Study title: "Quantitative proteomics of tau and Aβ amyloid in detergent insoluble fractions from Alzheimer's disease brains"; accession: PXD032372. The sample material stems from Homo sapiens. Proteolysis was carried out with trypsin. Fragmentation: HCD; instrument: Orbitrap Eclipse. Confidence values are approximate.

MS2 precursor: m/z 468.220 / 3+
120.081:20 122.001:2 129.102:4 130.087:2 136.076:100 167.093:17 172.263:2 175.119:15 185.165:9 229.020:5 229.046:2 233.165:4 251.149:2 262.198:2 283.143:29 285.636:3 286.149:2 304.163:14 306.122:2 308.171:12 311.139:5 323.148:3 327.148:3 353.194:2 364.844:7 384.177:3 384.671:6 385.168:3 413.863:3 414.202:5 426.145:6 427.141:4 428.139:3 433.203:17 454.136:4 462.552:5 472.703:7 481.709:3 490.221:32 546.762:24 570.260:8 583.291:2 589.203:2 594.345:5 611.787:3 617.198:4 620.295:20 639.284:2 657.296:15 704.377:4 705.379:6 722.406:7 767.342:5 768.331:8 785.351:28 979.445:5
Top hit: YFLH(cam)QSHEER (fairly confident)
Modified residues: carbamidomethylation on H4; Intensity explained: 77%; Cleavages seen: 9 of 9; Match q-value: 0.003; Source protein: Ferritin heavy chain (FTH1, P02794); Residues: 55-64; Taxon: Homo sapiens; Neutral mass: 1401.638 Da; Order not fixed by the main ion series: none
Peak labels: y1 at 175.119, y2 at 304.163, y3 at 433.203, y4 at 570.260, y4++ at 285.636, y5 at 657.296, y6 at 785.351, y7 at 979.445, y7++ at 490.221, y7+++ at 327.148, y8++ at 546.762, y8+++ at 364.844, y9++ at 620.295, b2 at 311.139, y2-H2O at 286.149, y5-H2O at 639.284, y6-H2O at 767.342, y6-NH3 at 768.331, y6-H2O++ at 384.177, y6-NH3++ at 384.671, y7-NH3++ at 481.709, y9-NH3++ at 611.787, a2 at 283.143, precursor-NH3+++ at 462.552, internal-LH(cam) at 308.171, internal-H(cam)Q at 323.148, imm. F at 120.081, imm. Y at 136.076